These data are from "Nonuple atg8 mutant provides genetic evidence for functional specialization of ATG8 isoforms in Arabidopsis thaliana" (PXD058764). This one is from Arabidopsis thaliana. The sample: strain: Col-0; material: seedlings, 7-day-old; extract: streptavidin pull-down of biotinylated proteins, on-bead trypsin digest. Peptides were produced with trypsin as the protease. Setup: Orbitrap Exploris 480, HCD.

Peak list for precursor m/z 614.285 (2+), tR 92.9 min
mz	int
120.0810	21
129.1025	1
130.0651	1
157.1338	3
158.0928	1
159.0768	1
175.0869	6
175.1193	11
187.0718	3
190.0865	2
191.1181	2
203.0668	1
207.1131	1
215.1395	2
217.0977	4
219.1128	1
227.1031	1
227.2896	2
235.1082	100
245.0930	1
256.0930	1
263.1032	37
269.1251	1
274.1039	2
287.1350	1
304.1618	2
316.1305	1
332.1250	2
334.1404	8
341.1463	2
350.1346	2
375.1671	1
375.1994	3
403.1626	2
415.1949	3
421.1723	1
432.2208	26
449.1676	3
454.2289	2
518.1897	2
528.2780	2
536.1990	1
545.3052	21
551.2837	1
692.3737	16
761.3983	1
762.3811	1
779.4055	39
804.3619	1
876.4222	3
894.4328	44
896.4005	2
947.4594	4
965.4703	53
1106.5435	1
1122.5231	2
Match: DFADSFLGAQ[Deamidated]R, 0.99
Modifications: deamidation on Q10; Theoretical neutral mass: 1226.5568 Da; Backbone bonds with an ion: 9 of 10; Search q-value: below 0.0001; Precursor neutral mass: 1226.555 Da
Interpreted peaks: 120.0810 is immonium F; 158.0928 is y1-NH3; 159.0768 is int(AD-CO); 175.1193 is y1; 187.0718 is int(AD); 191.1181 is int(FA-CO); 203.0668 is int(DS); 219.1128 is int(FA); 235.1082 is a2; 245.0930 is b2-H2O; 256.0930 is int(ADS-H2O); 263.1032 is b2; 274.1039 is int(ADS); 287.1350 is y2-NH3; 304.1618 is y2; 316.1305 is b3-H2O; 332.1250 is int(DSF-H2O); 334.1404 is b3; 350.1346 is int(DSF); 375.1994 is y3; 415.1949 is y4-NH3; 421.1723 is a4; 432.2208 is y4; 449.1676 is b4; 518.1897 is b5-H2O; 528.2780 is y5-NH3; 536.1990 is b5; 545.3052 is y5; 692.3737 is y6; 761.3983 is y7-H2O; 762.3811 is y7-NH3; 779.4055 is y7; 876.4222 is y8-H2O; 894.4328 is y8; 947.4594 is y9-H2O; 965.4703 is y9